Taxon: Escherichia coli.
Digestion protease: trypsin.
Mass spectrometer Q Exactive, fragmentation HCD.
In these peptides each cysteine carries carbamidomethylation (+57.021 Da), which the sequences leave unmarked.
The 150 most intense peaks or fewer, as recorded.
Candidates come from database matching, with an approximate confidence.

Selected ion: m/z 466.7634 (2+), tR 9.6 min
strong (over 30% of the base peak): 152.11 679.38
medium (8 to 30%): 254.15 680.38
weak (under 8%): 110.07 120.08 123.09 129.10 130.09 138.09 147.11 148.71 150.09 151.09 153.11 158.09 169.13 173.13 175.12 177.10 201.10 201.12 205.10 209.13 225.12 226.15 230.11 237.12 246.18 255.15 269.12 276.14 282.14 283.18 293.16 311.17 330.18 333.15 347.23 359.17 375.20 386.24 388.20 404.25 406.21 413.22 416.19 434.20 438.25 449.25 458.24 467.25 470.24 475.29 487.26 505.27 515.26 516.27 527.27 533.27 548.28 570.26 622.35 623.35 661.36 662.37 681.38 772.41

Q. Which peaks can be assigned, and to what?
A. 147.11: y1; 246.18: y2; 347.23: y3; 404.25: y4; 475.29: y5; 622.35: y6; 679.38: y7; 438.25: y8^2+; 254.15: b2; 311.17: b3; 458.24: b4; 129.10: y1-H2O; 130.09: y1-NH3; 386.24: y4-H2O; 661.36: y7-H2O; 237.12: b2-NH3; 293.16: b3-H2O; 226.15: a2; 283.18: a3; 173.13: internal TV-CO; 177.10: internal GF-CO; 201.12: internal TV; 205.10: internal GF; 230.11: internal AGT; 276.14: internal GFA; 333.15: internal GFAG; 120.08: immonium F; 255.15: b2 iso1; 623.35: y6 iso1; 662.37: y7-H2O iso1; 680.38: y7 iso1; 681.38: y7 iso2

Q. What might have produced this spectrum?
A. GK(cr)GFAGTVK
Probability correct: 99%
Lower-ranked matches: none close

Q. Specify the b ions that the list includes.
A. b2, b3 and b4.

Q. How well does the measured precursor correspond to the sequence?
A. The mass error is -0.5 ppm, as the calculated m/z is 466.7636.

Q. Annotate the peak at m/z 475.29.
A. The ion y5 gives the peak at m/z 475.29; it corresponds to the last 5 residues (AGTVK), charge 1+.